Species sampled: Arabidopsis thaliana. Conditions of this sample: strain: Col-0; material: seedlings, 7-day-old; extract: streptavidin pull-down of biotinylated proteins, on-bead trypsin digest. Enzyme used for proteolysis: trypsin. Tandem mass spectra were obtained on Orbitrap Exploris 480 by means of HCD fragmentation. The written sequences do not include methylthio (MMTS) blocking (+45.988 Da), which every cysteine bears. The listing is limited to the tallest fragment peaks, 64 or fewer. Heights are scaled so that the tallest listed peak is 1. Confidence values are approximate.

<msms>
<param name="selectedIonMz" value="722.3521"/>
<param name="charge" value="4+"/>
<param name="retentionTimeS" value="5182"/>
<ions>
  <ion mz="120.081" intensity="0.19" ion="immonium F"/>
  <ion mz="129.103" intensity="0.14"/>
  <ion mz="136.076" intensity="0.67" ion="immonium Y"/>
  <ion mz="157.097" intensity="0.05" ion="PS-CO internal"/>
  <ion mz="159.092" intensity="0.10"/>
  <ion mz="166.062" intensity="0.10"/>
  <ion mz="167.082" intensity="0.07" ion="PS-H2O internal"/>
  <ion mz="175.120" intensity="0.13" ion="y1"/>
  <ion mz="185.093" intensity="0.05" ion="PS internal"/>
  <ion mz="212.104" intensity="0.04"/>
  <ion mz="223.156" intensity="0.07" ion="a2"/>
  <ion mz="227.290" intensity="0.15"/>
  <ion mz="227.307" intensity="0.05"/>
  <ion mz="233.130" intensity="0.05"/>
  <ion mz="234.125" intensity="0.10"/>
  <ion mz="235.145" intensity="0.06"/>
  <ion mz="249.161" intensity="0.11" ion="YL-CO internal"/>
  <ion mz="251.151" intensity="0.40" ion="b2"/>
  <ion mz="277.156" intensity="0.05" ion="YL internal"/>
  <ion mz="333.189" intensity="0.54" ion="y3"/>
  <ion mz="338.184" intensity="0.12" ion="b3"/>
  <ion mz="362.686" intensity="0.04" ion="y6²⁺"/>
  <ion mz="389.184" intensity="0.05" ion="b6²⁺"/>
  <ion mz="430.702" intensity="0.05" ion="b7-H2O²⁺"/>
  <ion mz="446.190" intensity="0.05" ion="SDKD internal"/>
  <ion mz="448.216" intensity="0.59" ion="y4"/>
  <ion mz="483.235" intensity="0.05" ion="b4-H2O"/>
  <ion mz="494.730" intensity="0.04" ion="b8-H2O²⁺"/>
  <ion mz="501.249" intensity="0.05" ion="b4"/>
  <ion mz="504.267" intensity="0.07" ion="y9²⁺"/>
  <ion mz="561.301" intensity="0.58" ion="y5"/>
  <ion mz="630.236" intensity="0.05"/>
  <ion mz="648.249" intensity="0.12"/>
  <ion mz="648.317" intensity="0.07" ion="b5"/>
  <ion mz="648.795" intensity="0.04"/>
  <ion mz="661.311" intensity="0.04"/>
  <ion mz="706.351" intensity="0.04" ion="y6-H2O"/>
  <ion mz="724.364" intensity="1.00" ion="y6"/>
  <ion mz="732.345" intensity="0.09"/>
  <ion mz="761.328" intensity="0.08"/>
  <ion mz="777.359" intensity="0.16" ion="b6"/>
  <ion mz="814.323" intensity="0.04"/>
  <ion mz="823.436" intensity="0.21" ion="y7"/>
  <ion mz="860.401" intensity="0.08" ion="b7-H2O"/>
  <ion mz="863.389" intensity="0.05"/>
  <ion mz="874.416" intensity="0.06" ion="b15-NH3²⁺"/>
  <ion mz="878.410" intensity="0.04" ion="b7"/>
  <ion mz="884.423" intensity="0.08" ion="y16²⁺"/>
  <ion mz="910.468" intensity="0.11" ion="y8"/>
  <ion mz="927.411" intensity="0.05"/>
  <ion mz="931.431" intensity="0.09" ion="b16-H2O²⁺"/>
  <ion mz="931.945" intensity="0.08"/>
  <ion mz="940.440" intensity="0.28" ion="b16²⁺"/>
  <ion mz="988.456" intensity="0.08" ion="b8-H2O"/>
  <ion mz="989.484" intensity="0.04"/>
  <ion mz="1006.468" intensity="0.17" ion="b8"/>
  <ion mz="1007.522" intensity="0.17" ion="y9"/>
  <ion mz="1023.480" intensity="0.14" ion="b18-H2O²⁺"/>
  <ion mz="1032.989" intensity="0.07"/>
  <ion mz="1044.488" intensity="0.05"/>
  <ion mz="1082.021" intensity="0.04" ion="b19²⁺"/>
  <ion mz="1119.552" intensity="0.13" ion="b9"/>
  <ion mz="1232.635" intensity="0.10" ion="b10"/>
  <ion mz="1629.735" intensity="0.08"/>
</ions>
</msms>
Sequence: LHSYFETQLLSDKDSDPSVYLDGTR
Certainty: 0.99
Modified residues: none
Elemental formula: C127H192N32O45
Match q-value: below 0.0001
Measured neutral mass: 2885.379 Da
Residues the ladder does not order: L1-H2, S11-D16, G23-T24